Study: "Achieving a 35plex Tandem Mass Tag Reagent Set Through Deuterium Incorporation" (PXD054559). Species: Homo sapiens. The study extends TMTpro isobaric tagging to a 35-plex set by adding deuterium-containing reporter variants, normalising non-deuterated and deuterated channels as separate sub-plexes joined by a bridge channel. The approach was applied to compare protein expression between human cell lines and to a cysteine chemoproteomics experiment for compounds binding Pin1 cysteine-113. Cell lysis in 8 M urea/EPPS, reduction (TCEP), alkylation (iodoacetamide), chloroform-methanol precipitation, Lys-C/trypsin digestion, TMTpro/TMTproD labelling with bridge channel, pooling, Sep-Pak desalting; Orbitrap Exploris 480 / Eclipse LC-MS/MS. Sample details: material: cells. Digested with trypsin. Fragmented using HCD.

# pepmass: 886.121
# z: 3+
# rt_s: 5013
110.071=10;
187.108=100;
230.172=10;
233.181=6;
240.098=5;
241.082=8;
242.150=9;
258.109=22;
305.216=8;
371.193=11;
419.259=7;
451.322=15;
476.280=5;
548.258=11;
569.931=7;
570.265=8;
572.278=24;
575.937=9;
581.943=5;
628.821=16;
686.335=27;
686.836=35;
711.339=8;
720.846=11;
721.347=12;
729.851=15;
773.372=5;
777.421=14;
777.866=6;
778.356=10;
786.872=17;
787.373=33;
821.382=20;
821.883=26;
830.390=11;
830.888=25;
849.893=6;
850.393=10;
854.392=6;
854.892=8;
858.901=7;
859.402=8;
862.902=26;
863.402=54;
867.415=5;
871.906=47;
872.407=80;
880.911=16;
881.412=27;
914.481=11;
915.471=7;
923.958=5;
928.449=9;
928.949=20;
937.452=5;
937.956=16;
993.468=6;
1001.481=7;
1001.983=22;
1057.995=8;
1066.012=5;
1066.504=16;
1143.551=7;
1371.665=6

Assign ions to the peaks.
ion	m/z
y2	187.108
b1	419.259
b2	476.280
b5	777.421
b6	914.481
b8	1143.551
b8^2+	572.278
b9^2+	628.821
b10	1371.665
b10^2+	686.335
b11^2+	729.851
b12^2+	786.872
b13^2+	830.390
b14^2+	880.911
b15^2+	937.452
b16^2+	1001.481
b17^2+	1066.012
b11-H2O^2+	720.846
b12-H2O^2+	777.866
b12-NH3^2+	778.356
b13-H2O^2+	821.382
b14-H2O^2+	871.906
b14-NH3^2+	872.407
b15-H2O^2+	928.449
b15-NH3^2+	928.949
int(QE-H2O)	240.098
int(IQ)	242.150
int(QE)	258.109
int(IQE)	371.193
imm. H	110.071
whole tag	305.216
b10^2+ isotope	686.836
b11-H2O^2+ isotope	721.347
b13-H2O^2+ isotope	821.883
b14^2+ isotope	881.412

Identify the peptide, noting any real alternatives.
[+304.2071]-NGPGFHNDIDSNSTIQEILIPA, almost certain, 99%

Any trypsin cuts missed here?
Missed cleavages: none.

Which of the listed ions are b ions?
b1, b2, b5, b6, b8, b9, b10, b11, b12, b13, b14, b15, b16 and b17.